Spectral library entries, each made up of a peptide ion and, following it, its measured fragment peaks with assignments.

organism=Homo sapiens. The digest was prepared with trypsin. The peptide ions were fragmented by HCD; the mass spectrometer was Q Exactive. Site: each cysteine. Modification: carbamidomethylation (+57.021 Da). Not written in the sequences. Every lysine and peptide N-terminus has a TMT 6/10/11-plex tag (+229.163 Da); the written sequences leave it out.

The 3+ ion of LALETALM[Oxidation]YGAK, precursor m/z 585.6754
1105.656 : 0.089
1013.619 : 0.336
1012.620 : 0.172
941.586 : 0.277 <b(7)+>
883.552 : 0.173
828.507 : 0.750 <b(6)+>
826.554 : 0.268
814.431 : 0.074 <y(5)+>
812.514 : 0.236
810.495 : 0.232 <b(6)-H2O+>
800.504 : 0.078
757.468 : 0.513 <b(5)+>
750.434 : 0.255 <y(5)-CH4SO+>
739.461 : 0.387 <b(5)-H2O+>
714.436 : 0.084
713.454 : 0.150
690.902 : 0.127
684.452 : 0.261
677.395 : 0.097
676.905 : 0.080
667.400 : 0.724 <y(4)+>
656.421 : 0.495 <b(4)+>
655.434 : 0.076
634.373 : 0.078
617.367 : 0.799
616.867 : 0.077
603.371 : 0.295
600.384 : 0.088
571.367 : 0.395
564.342 : 0.072 <precursor-CH4SO+++>
561.851 : 0.212
553.338 : 0.423
539.342 : 0.129
527.378 : 0.374 <b(3)+>
504.336 : 1.000 <y(3)+>
488.818 : 0.104
473.332 : 0.292
458.282 : 0.137
447.314 : 0.306 <y(2)+>
433.299 : 0.082
430.290 : 0.092 <y(2)-NH3+>
415.284 : 0.175
414.292 : 0.253 <b(2)+>
405.750 : 0.193
376.277 : 0.804 <y(1)+>
370.232 : 0.240
345.199 : 0.205
343.255 : 0.149 <b(1)+>
315.261 : 0.074 <a(1)+>
283.112 : 0.093
271.178 : 0.079
248.181 : 0.228
230.171 : 0.797 <whole tag>
199.108 : 0.615
188.161 : 0.073
180.102 : 0.135
175.120 : 0.378
159.092 : 0.100
158.093 : 0.110
136.076 : 0.489 <immonium Y>
120.081 : 0.544
110.072 : 0.395
102.056 : 0.106 <immonium E>
101.072 : 0.169
Match confidence: 99%

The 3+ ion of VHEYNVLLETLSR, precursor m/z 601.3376
1044.609 : 0.043 <y(9)+>
886.502 : 0.031
872.446 : 0.062 <b(5)+>
857.531 : 0.036
831.494 : 0.110 <y(7)+>
813.469 : 0.042
767.461 : 1.000
758.399 : 0.032 <b(4)+>
739.467 : 0.070
718.409 : 0.150 <y(6)+>
716.496 : 0.057
689.446 : 0.032
618.403 : 0.039
613.387 : 0.673
605.327 : 0.078 <y(5)+>
595.342 : 0.117 <b(3)+>
571.291 : 0.084
569.423 : 0.106
556.366 : 0.286
528.372 : 0.134
505.318 : 0.139
476.284 : 0.066 <y(4)+>
466.298 : 0.122 <b(2)+>
456.338 : 0.071
443.282 : 0.180
436.727 : 0.208 <b(5)++>
432.763 : 0.033
422.730 : 0.044
417.217 : 0.099
414.217 : 0.035
387.268 : 0.031
386.260 : 0.079
384.234 : 0.086
379.706 : 0.061 <b(4)++>
376.276 : 0.159
375.230 : 0.085
365.708 : 0.049
364.198 : 0.035
358.266 : 0.038
355.724 : 0.068
343.254 : 0.040
329.239 : 0.066 <b(1)+>
298.173 : 0.086 <b(3)++>
287.192 : 0.040
286.122 : 0.051
252.134 : 0.037
248.181 : 0.046
233.653 : 0.039 <b(2)++>
230.171 : 0.173 <whole tag>
229.100 : 0.078
219.655 : 0.034
212.103 : 0.051
201.106 : 0.102
189.124 : 0.037
175.119 : 0.072 <y(1)+>
169.097 : 0.031
155.082 : 0.087
153.102 : 0.064
143.118 : 0.037
136.076 : 0.165 <immonium Y>
120.081 : 0.139
110.072 : 0.146 <immonium H>
102.055 : 0.059 <immonium E>
101.071 : 0.033
Match confidence: 99%

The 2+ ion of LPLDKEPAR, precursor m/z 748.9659
1340.793 : 0.261
1339.790 : 0.230
1338.784 : 0.119
1337.729 : 0.041
1325.757 : 0.022
1322.784 : 0.045
1321.752 : 0.034
1267.751 : 0.061
1154.678 : 0.592 <y(8)+>
1153.677 : 0.032
1137.655 : 0.083 <y(8)-NH3+>
1112.630 : 0.023
1095.626 : 0.023
1094.643 : 0.042
1000.568 : 0.022
999.586 : 0.035
998.566 : 0.055
997.577 : 0.038
980.544 : 0.027
944.526 : 0.028
927.502 : 0.026
850.461 : 0.023
829.511 : 0.319 <y(5)+>
812.475 : 0.144 <int(PLDKE)>
798.432 : 0.022
784.474 : 0.028
769.462 : 0.024
740.452 : 0.091 <precursor-NH3++>
739.944 : 0.029
719.446 : 0.025
718.955 : 0.031
699.398 : 0.037
695.911 : 0.023
683.423 : 0.022
673.399 : 0.028
670.913 : 0.054
668.420 : 0.161 <b(4)+>
645.413 : 0.022
634.380 : 0.042
586.316 : 0.035
577.843 : 0.145 <y(8)++>
521.282 : 0.031
487.311 : 0.035 <int(KE)>
472.252 : 0.025 <y(4)+>
415.260 : 0.096 <y(5)++>
400.276 : 0.022
376.277 : 0.073
343.255 : 0.440 <b(1)+>
343.210 : 0.210 <y(3)+>
326.181 : 0.030 <y(3)-NH3+>
315.260 : 0.350 <a(1)+>
287.194 : 0.034
248.181 : 0.032
230.171 : 1.000 <whole tag>
229.168 : 0.028
188.160 : 0.070
186.154 : 0.040
175.157 : 0.053
175.119 : 0.156 <y(1)+>
173.150 : 0.045
159.133 : 0.022
155.126 : 0.023
133.043 : 0.022
110.072 : 0.095
Match confidence: 99%

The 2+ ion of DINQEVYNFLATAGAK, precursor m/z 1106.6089
2055.089 : 0.051
1536.792 : 0.055 <b(11)+>
1512.826 : 0.041 <y(12)+>
1465.750 : 0.088 <b(10)+>
1383.784 : 0.073 <y(11)+>
1352.667 : 0.161 <b(9)+>
1324.674 : 0.049 <a(9)+>
1284.715 : 0.192 <y(10)+>
1205.600 : 0.250 <b(8)+>
1188.574 : 0.039 <b(8)-NH3+>
1177.602 : 0.039 <a(8)+>
1121.651 : 0.158 <y(9)+>
1098.094 : 0.166 <precursor-NH3++>
1097.599 : 0.052 <precursor-H2O++>
1091.556 : 0.237 <b(7)+>
1063.564 : 0.052 <a(7)+>
1007.608 : 0.168 <y(8)+>
928.493 : 0.600 <b(6)+>
911.468 : 0.050 <b(6)-NH3+>
900.498 : 0.128 <a(6)+>
860.540 : 0.266 <y(7)+>
829.424 : 1.000 <b(5)+>
828.425 : 0.049
812.398 : 0.072 <b(5)-NH3+>
801.429 : 0.249 <a(5)+>
784.402 : 0.034
747.455 : 0.500 <y(6)+>
729.450 : 0.037 <y(6)-H2O+>
700.382 : 0.404 <b(4)+>
676.837 : 0.082
676.419 : 0.523 <y(5)+>
672.388 : 0.198 <a(4)+>
658.409 : 0.039 <y(5)-H2O+>
590.346 : 0.044
589.350 : 0.134
575.371 : 0.475 <y(4)+>
572.324 : 0.425 <b(3)+>
544.329 : 0.090 <a(3)+>
504.334 : 0.674 <y(3)+>
475.308 : 0.053
471.218 : 0.039 <int(NQEV)>
464.751 : 0.037
458.281 : 0.346 <b(2)+>
447.312 : 0.240 <y(2)+>
430.286 : 0.256 <a(2)+>
425.182 : 0.048 <int(YNF)>
415.216 : 0.036
376.275 : 0.605 <y(1)+>
372.151 : 0.053 <int(NQE)>
345.197 : 0.903 <b(1)+>
344.193 : 0.037
278.113 : 0.081 <int(YN)>
273.212 : 0.156
248.180 : 0.064
247.197 : 0.042
243.109 : 0.038 <int(NQ)>
230.170 : 0.835 <whole tag>
229.167 : 0.034
188.159 : 0.069
176.159 : 0.049
175.156 : 0.039
173.149 : 0.039
136.075 : 0.079 <immonium Y>
120.081 : 0.067 <immonium F>
Match confidence: 99%

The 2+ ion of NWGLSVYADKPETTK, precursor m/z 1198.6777
2241.208 : 0.113
2239.243 : 0.218
2238.210 : 0.037
2167.146 : 0.078
1867.038 : 0.100 <y(13)+>
1810.033 : 0.037 <y(12)+>
1696.958 : 0.181 <y(11)+>
1609.932 : 0.040 <y(10)+>
1592.873 : 0.125 <b(10)+>
1512.832 : 0.031
1510.843 : 0.207 <y(9)+>
1348.772 : 0.092
1347.785 : 0.201 <y(8)+>
1276.758 : 0.097 <y(7)+>
1235.632 : 0.535 <b(9)+>
1189.664 : 0.182 <precursor-H2O++>
1177.163 : 0.081
1161.731 : 0.770 <y(6)+>
1160.716 : 0.081
1120.612 : 0.163 <b(8)+>
1120.122 : 0.045
1049.568 : 0.187 <b(7)+>
1027.070 : 0.068 <y(14)++>
1020.538 : 0.029
1004.602 : 0.092
1003.598 : 0.034
910.497 : 0.042
886.496 : 0.222 <b(6)+>
868.490 : 0.120 <b(6)-H2O+>
858.507 : 0.039 <a(6)+>
848.986 : 0.044 <y(11)++>
804.468 : 0.664 <y(5)+>
797.443 : 0.034
796.952 : 0.090 <b(10)++>
787.433 : 0.412 <b(5)+>
786.446 : 0.043 <y(5)-H2O+>
769.421 : 0.090 <b(5)-H2O+>
759.442 : 0.036 <a(5)+>
755.934 : 0.068 <y(9)++>
726.836 : 0.032
707.410 : 0.079 <y(4)+>
700.401 : 0.354 <b(4)+>
672.402 : 0.141 <a(4)+>
587.316 : 0.373 <b(3)+>
581.367 : 0.368
578.377 : 0.185 <y(3)+>
530.295 : 0.290 <b(2)+>
502.300 : 0.171 <a(2)+>
477.327 : 0.114 <y(2)+>
376.277 : 0.208 <y(1)+>
344.214 : 0.468 <b(1)+>
316.221 : 0.091 <a(1)+>
313.245 : 0.073
299.728 : 0.033
248.183 : 0.030
230.171 : 1.000 <whole tag>
229.169 : 0.038
188.160 : 0.071
176.161 : 0.076
175.157 : 0.069
159.134 : 0.029
133.246 : 0.078
133.191 : 0.074
133.180 : 0.039
Match confidence: 99%

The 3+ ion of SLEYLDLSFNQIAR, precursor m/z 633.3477
1132.612 : 0.045 <b(8)-H2O+>
1063.561 : 0.175 <y(9)+>
1059.500 : 0.265
1046.543 : 0.032
950.505 : 0.602 <b(6)+>
948.528 : 0.136 <y(8)+>
887.454 : 0.036
835.447 : 0.549 <y(7)+>
818.422 : 0.044 <y(7)-NH3+>
791.425 : 0.036 <y(13)++>
748.411 : 0.298 <y(6)+>
740.383 : 0.200
727.433 : 0.079
722.391 : 0.784 <b(4)+>
721.392 : 0.037
712.389 : 0.038
704.379 : 0.037 <b(4)-H2O+>
694.399 : 0.167 <a(4)+>
653.351 : 0.190
644.394 : 0.101
625.356 : 0.039
601.343 : 0.302 <y(5)+>
584.315 : 0.057 <y(5)-NH3+>
559.330 : 1.000 <b(3)+>
558.329 : 0.045
531.335 : 0.129 <a(3)+>
524.310 : 0.073
487.300 : 0.100 <y(4)+>
477.210 : 0.038 <int(SFNQ)>
473.330 : 0.519
470.272 : 0.037 <y(4)-NH3+>
430.287 : 0.177 <b(2)+>
402.292 : 0.051 <a(2)+>
392.184 : 0.043 <int(YLD)>
390.178 : 0.044 <int(FNQ)>
383.194 : 0.034
377.240 : 0.090
376.277 : 0.149
359.242 : 0.078 <y(3)+>
355.197 : 0.034
317.203 : 0.137 <b(1)+>
298.141 : 0.045
289.208 : 0.032 <a(1)+>
284.125 : 0.130
277.162 : 0.055
262.119 : 0.043 <int(FN)>
249.160 : 0.050
246.156 : 0.110 <y(2)+>
243.110 : 0.110 <int(NQ)>
237.169 : 0.053
235.108 : 0.046 <int(SF)>
230.171 : 0.222 <whole tag>
229.120 : 0.069 <int(LD)>
213.087 : 0.106
207.113 : 0.146 <int(SF-CO)>
201.124 : 0.148 <int(LS)>
183.113 : 0.035 <int(LS-H2O)>
175.119 : 0.195 <y(1)+>
158.092 : 0.046 <y(1)-NH3+>
136.076 : 0.418 <immonium Y>
120.081 : 0.581 <immonium F>
103.055 : 0.035
102.055 : 0.032 <immonium E>
101.072 : 0.043 <immonium Q>
Match confidence: 99%